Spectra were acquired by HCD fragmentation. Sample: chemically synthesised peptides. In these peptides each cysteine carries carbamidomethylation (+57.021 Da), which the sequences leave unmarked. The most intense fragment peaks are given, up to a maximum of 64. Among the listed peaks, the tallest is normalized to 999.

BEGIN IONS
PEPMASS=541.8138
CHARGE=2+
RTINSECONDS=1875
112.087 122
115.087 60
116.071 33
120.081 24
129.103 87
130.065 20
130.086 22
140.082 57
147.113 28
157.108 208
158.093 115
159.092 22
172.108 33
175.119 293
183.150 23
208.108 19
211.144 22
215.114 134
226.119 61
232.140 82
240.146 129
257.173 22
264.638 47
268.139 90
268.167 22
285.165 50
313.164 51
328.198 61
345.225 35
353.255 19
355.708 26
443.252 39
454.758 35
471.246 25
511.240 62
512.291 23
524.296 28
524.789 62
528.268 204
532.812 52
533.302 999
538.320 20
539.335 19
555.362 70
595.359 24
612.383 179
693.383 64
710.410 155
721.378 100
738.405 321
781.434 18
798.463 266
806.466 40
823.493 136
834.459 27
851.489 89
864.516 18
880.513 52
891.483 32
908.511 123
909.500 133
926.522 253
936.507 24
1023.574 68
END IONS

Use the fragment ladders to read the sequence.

The neutral mass is 1081.613 Da for the 2+ precursor at m/z 541.8138.

Take water plus a proton (19.018) as the start and read the y series from the C-terminus:
y1 175.119: +156.101 = R
y2 232.140: +57.021 = G
y3 345.225: +113.085 = L/I
y5 555.362: +210.137 = maybe L/I + P; order not shown
y6 612.383: +57.021 = G
y7 798.463: +186.080 = W
y8 926.522: +128.059 = Q
What is left from the last y ion to MH+: 156.10 = R

Start at 1.007 (a proton) and follow the b series from the N-terminus:
b2 285.165: +284.158 = maybe Q + R; order not shown
b3 471.246: +186.081 = W
b4 528.268: +57.022 = G
b6 738.405: +210.137 = maybe L/I + P; order not shown
b7 851.489: +113.084 = L/I
b8 908.511: +57.022 = G
From the final b ion to the whole peptide (MH+ minus water): 156.10 = R

These singly charged ions give only part of the sequence: RQWG[210.137 Da]LGR. Read L as L or I.

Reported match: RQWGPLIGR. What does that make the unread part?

210.137: PL, 210.137 by calculation
The peptide's calculated mass is 1081.614 Da.

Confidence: almost certain, 99%
Fragment annotation: y1 = 175.119; y2 = 232.140; y3 = 345.225; y5 = 555.362; y6 = 612.383; y7 = 798.463; y8 = 926.522; b2 = 285.165; b3 = 471.246; b4 = 528.268; b4^2+ = 264.638; b5^2+ = 313.164; b6 = 738.405; b7 = 851.489; b8 = 908.511; b8^2+ = 454.758; y1-H2O = 157.108; y1-NH3 = 158.093; y2-NH3 = 215.114; y3-NH3 = 328.198; y6-NH3 = 595.359; y7-NH3 = 781.434; y8-NH3 = 909.500; b2-NH3 = 268.139; b4-NH3 = 511.240; b6-NH3 = 721.378; b7-NH3 = 834.459; b8-NH3 = 891.483; a2 = 257.173; a3 = 443.252; a6 = 710.410; a7 = 823.493; a8 = 880.513; precursor-H2O^2+ = 532.812; precursor-NH3^2+ = 533.302; int PL-CO = 183.150; int PL = 211.144; int GPL = 268.167; Imm-R-NH3 = 112.087; Imm-W = 159.092